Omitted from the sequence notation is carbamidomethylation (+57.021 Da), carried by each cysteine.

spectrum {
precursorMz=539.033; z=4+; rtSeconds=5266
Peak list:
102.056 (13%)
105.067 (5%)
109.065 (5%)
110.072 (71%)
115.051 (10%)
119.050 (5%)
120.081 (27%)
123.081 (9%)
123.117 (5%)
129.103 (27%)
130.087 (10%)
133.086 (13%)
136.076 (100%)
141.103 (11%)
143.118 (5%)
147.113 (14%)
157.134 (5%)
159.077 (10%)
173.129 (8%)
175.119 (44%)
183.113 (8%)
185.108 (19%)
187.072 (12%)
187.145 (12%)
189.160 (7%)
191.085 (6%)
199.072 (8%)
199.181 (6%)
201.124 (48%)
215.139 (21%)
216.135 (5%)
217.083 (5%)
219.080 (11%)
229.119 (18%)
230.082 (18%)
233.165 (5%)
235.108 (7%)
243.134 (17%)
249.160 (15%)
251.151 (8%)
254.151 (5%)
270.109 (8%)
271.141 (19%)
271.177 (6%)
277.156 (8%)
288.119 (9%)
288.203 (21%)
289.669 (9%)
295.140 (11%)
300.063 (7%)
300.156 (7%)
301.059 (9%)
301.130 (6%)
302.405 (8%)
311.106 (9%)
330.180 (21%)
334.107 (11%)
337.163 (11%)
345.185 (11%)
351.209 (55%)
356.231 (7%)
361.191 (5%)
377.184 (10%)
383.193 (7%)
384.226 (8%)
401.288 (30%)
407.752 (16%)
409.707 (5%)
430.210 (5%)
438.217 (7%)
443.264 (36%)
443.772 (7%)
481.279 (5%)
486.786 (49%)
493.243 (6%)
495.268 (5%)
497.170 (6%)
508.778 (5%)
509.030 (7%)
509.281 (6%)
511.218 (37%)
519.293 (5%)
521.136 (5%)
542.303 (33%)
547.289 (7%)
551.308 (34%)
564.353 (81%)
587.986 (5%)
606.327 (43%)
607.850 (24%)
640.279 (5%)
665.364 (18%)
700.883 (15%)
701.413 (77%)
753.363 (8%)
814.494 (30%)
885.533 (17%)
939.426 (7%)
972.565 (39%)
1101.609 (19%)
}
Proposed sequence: SK[GG]IYM[Oxidation]ADLESALHYILR
Match probability: 99%
Explained intensity: 71%
Cleavages seen: 15 of 16
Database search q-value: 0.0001
Source protein: Sulfhydryl oxidase 1 (QSOX1, O00391)
Location: 297-313
Protein's organism: Homo sapiens
Stretches of unproven order: S1-K2
Assignments: 102.056 Imm-E, 110.072 Imm-H, 136.076 Imm-Y, 159.077 internal SA, 175.119 y1, 187.072 internal AD, 191.085 internal M[Oxidation]A-CO, 199.072 internal ES-H2O, 201.124 internal DL-CO, 215.139 internal LE-CO, 217.083 internal ES, 219.080 internal M[Oxidation]A, 229.119 internal DL, 243.134 internal LE, 249.160 internal IY-CO, 251.151 internal LH, 270.109 internal ESA-H2O, 271.177 y2-NH3, 277.156 internal IY, 288.119 internal ESA, 288.203 y2, 300.156 internal ADL, 301.130 internal HY, 311.106 internal YM[Oxidation], 330.180 b2, 334.107 internal M[Oxidation]AD, 351.209 y5++, 356.231 internal K[GG]I, 377.184 b5++, 401.288 y3, 407.752 y6++, 443.264 b3, 486.786 y8++, 497.170 internal YM[Oxidation]AD, 519.293 internal K[GG]IY, 542.303 y9-H2O++, 551.308 y9++, 564.353 y4, 606.327 b4, 607.850 y10++, 665.364 y11++, 700.883 y12++, 701.413 y5, 753.363 b5, 814.494 y6, 885.533 y7, 939.426 b7, 972.565 y8, 1101.609 y9

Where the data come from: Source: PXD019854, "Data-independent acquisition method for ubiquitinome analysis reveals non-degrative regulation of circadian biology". Sample: Homo sapiens. The study develops a data-independent acquisition workflow for antibody-enriched diGly (ubiquitin remnant) peptides and applies it to TNF signaling and the circadian ubiquitinome in human cell lines. The sample: strain: U2OS; material: cells; treatment: MG132 (proteasome inhibitor); dose: 10 µM; time: 4 h; medium: DMEM with 10% fetal bovine serum; extract: diGly (K-ε-GG) antibody enrichment; fraction: pool P2. Protease: trypsin. The spectra come from Q Exactive, and fragmentation was by HCD.